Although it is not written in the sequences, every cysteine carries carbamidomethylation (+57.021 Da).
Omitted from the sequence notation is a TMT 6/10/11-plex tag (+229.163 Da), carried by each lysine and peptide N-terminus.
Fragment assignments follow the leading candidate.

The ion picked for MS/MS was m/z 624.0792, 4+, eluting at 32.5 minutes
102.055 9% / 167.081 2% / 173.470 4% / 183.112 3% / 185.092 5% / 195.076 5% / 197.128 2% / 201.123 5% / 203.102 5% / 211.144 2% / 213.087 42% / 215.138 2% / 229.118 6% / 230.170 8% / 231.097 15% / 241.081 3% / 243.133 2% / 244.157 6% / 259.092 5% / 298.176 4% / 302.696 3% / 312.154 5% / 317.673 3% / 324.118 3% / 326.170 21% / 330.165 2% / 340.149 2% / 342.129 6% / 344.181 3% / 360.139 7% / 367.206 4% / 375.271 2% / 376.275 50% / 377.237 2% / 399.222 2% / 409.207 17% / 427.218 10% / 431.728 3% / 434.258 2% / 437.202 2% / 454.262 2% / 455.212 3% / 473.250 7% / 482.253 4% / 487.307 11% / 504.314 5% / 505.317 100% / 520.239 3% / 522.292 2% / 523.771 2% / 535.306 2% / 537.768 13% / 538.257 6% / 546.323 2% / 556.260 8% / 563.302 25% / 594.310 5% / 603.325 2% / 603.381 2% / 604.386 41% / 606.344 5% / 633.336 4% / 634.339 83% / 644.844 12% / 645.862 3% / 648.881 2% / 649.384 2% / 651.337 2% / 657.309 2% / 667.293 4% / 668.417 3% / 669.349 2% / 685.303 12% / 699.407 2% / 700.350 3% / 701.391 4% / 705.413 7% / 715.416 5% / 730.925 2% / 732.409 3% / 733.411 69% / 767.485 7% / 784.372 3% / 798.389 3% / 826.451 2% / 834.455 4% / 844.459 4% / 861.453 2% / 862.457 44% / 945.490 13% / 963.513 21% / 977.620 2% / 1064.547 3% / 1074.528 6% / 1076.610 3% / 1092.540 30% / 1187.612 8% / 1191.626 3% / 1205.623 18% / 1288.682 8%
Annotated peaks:
376.275  y1 +K
505.317  y2 +E
604.386  y3 +V
302.696  y3 2+
1076.610  y7
1191.626  y8 +D
1288.682  y9 +P
644.844  y9 2+
701.391  y10 2+ +L
377.237  b1 +F
434.258  b2 +G
563.302  b3 +E
634.339  b4 +A
733.411  b5 +V
862.457  b6 +E
1092.540  b8 +TE
1205.623  b9 +L
487.307  y2-H2O
244.157  y2-H2O 2+
715.416  y4-H2O
844.459  y5-H2O
945.490  b7-H2O
1074.528  b8-H2O
1187.612  b9-H2O
535.306  a3
606.344  a4
705.413  a5
834.455  a6
1064.547  a8
185.092  internal PD-CO
197.128  internal LT-H2O
201.123  internal VE-CO
203.102  internal ET-CO
211.144  internal LP
213.087  internal PD
215.138  internal LT
229.118  internal VE
231.097  internal ET
241.081  internal EE-H2O
243.133  internal EL
259.092  internal EE
312.154  internal VET-H2O
326.170  internal LPD
330.165  internal VET
342.129  internal ETE-H2O
344.181  internal TEL
360.139  internal ETE
427.218  internal PDLT
455.212  internal ELPD
556.260  internal PDLTE
685.303  internal PDLTEE
102.055  imm. E
230.170  whole tag
Suggested sequence: FGEAVETELPDLTEEVEK
Confidence: 99%
Elemental formula: C105[13C]8H179N21[15N]2O39
Theoretical neutral mass: 2492.2940 Da
Precursor mass error: -2.5 ppm
Bonds covered: 13 of 17
Protein: Indoleamine 2,3-dioxygenase-like protein (CTHT_0051700, G0SDG5)
Position in protein: 73-90
Taxon: Chaetomium thermophilum
Observed mass: 2492.288 Da

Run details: The biological material was derived from Thermochaetoides thermophila. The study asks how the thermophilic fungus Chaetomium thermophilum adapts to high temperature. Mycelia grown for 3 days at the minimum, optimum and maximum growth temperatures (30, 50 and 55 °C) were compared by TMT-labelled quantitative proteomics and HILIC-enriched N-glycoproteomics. The peptides result from digestion with trypsin. Fragmentation was carried out by HCD, with Q Exactive Plus as the instrument.